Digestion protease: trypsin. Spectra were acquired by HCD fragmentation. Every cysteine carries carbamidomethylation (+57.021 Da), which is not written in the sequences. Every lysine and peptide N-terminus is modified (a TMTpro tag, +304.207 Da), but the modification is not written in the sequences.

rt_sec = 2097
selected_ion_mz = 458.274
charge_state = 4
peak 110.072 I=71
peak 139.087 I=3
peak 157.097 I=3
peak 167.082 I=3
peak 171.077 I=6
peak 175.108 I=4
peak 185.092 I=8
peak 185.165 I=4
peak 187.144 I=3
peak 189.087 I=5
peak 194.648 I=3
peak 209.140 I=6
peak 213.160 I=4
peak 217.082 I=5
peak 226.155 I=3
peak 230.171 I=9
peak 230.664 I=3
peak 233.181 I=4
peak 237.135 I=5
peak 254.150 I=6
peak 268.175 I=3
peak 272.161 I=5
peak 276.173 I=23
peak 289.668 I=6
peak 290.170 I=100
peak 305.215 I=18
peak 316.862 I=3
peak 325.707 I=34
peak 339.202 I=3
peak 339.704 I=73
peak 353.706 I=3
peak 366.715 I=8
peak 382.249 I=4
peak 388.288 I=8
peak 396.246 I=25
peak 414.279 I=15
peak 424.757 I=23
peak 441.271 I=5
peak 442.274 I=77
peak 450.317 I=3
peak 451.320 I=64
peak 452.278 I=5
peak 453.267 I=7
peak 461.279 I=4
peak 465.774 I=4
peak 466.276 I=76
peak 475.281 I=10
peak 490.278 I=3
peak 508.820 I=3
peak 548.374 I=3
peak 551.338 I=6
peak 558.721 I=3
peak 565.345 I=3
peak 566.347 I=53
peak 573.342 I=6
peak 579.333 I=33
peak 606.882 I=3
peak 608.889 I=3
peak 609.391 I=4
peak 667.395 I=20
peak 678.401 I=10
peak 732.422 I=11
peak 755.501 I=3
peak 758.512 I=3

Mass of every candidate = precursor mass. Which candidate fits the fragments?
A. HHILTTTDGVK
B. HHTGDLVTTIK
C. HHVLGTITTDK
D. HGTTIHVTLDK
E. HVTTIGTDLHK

Candidate C: HHVLGTITTDK. b and y ion matches: 4 for A, 4 for B, 12 for C, 4 for D and 2 for E.

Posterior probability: 99%
Fragment assignments:
110.072 → imm H
185.165 → int VL-CO
189.087 → int TD-CO
209.140 → int HV-CO
213.160 → int VL
217.082 → int TD
237.135 → int HV
254.150 → int LGT-H2O
272.161 → int LGT
290.170 → b2²⁺
305.215 → tag ion
339.704 → b3²⁺
396.246 → b4²⁺
414.279 → a1
424.757 → b5²⁺
441.271 → y5²⁺
442.274 → b1
451.320 → y1
466.276 → b6-H2O²⁺
475.281 → b6²⁺
551.338 → a2
566.347 → y2
573.342 → b8-H2O²⁺
579.333 → b2
667.395 → y3
678.401 → b3